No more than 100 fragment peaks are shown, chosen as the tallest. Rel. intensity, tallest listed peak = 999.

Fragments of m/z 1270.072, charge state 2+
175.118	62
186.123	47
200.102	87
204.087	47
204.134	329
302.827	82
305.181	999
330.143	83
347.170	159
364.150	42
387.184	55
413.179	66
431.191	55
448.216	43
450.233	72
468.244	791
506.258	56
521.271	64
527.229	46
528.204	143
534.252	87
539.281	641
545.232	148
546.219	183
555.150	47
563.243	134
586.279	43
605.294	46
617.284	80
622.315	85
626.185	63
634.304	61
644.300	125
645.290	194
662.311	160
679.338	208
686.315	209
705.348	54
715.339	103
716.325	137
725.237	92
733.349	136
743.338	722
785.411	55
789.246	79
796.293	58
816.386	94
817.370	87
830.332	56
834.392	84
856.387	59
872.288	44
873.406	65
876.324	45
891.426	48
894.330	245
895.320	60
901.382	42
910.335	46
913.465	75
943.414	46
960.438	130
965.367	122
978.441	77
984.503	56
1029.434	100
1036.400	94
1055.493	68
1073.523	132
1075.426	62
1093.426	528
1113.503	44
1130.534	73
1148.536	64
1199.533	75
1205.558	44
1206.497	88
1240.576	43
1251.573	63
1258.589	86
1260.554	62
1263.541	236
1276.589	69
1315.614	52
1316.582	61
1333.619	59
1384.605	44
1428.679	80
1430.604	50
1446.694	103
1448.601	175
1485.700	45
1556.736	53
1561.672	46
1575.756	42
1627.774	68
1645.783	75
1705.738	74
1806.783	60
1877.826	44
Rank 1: QAFTDVATGSLGQGLGAAC[+47.9847]GM[+15.9949]AYTGK (prob. 90%)
Modifications: trioxidation on C19 and oxidation on M21; Calculated monoisotopic mass: 2538.1367 Da; Share of listed intensity explained: 82%; Source protein: Transketolase (Tkt, P40142); Residues: 115-140; Species: Mus musculus; Measured neutral mass: 2538.129 Da; Order not shown by the fragments: Q1-A2, G25-K26
Annotated peaks:
186.123  y2-H2O
200.102  b2
204.134  y2
305.181  y3
330.143  b3-NH3
347.170  b3
364.150  FTD internal
387.184  TDVA internal
431.191  b4-NH3
448.216  b4
450.233  y4-H2O
468.244  y4
521.271  y5-H2O
539.281  y5
545.232  b5-H2O
546.219  b5-NH3
563.243  b5
622.315  y6-CH4SO
644.300  b6-H2O
645.290  b6-NH3
662.311  b6
679.338  y7-CH4SO
686.315  y6
705.348  a7
715.339  b7-H2O
716.325  b7-NH3
733.349  b7
743.338  y7
816.386  b8-H2O
817.370  b8-NH3
830.332  y8-CH4SO
834.392  b8
873.406  b9-H2O
876.324  y8-H2O
891.426  b9
894.330  y8
960.438  b10-H2O
965.367  y9
978.441  b10
1036.400  y10
1073.523  b11-H2O
1075.426  y11-H2O
1093.426  y11
1130.534  b12-H2O
1148.536  b12
1199.533  y13-CH4SO
1206.497  y12
1258.589  b13-H2O
1263.541  y13
1276.589  b13
1315.614  b14-H2O
1316.582  b14-NH3
1333.619  b14
1384.605  y15-CH4SO
1430.604  y15-H2O
1446.694  b15
1448.601  y15
1485.700  b16-H2O
1556.736  b17-H2O
1561.672  y16
1627.774  b18-H2O
1645.783  b18
1705.738  y18
1806.783  y19
1877.826  y20

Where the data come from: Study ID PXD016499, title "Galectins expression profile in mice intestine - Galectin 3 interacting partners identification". The sample analysed here came from Mus musculus. Recorded for this sample: strain: C57BL/6; material: jejunum enterocytes. The protease used was trypsin. Fragmentation technique: HCD.